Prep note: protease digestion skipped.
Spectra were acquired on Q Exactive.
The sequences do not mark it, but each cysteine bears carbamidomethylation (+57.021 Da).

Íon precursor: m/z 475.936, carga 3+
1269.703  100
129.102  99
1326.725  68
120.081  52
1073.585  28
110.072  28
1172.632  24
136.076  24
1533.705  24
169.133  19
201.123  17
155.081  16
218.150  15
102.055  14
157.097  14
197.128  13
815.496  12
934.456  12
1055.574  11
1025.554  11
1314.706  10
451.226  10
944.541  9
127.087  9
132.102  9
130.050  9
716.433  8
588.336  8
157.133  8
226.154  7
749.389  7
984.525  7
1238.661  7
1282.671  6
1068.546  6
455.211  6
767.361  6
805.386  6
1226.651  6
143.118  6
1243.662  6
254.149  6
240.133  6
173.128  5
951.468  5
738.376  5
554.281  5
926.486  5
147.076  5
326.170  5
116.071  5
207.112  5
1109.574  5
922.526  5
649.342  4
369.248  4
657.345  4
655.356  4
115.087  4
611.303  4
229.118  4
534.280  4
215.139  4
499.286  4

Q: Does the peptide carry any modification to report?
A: None.

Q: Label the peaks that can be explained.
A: imm(E) = 102.06, int GP-CO = 127.09, a2+ = 129.10, int GP = 155.08, b2+ = 157.10, int PV-CO = 169.13, int PV = 197.13, y2-NH3+ = 201.12, y2+ = 218.15, a3+ = 226.15, int VE = 229.12, b3+ = 254.15, int PVE = 326.17, int PVEE = 455.21, int KELQ = 499.29, int PVEEV = 554.28, y5+ = 588.34, b6+ = 611.30, y12-NH3++ = 655.36, y6+ = 716.43, y7+ = 815.50, y8+ = 944.54, y9-H2O+ = 1055.57, y9+ = 1073.59, y11+ = 1269.70, y12+ = 1326.73

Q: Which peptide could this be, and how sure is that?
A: VGPVEEVKELQKA (secure, 99%)

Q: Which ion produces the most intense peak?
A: The ion at m/z 1269.703 is y11+, corresponding to the last 11 residues (PVEEVKELQKA), charge 1+.